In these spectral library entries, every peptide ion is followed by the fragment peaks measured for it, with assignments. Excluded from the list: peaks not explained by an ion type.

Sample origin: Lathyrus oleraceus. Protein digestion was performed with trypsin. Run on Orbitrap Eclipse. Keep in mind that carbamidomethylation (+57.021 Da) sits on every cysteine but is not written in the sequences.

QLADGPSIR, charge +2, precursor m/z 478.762
84.044 104 imm(Q-NH3)
86.096 211 imm(L/I)
159.076 43 internal AD-CO
175.119 211 y1
187.071 55 internal AD
214.155 299 a2
224.139 166 b2-H2O
225.123 57 b2-NH3
236.648 59 y4++
242.150 59 b2
295.178 61 b3-H2O
296.161 44 b3-NH3
313.187 43 b3
375.233 62 y3
410.204 120 b4-H2O
469.757 619 precursor-H2O++
472.288 184 y4
529.310 999 y5
626.328 92 y6-H2O
644.336 394 y6
697.363 74 y7-H2O
715.373 692 y7
828.459 76 y8
Match probability: 0.99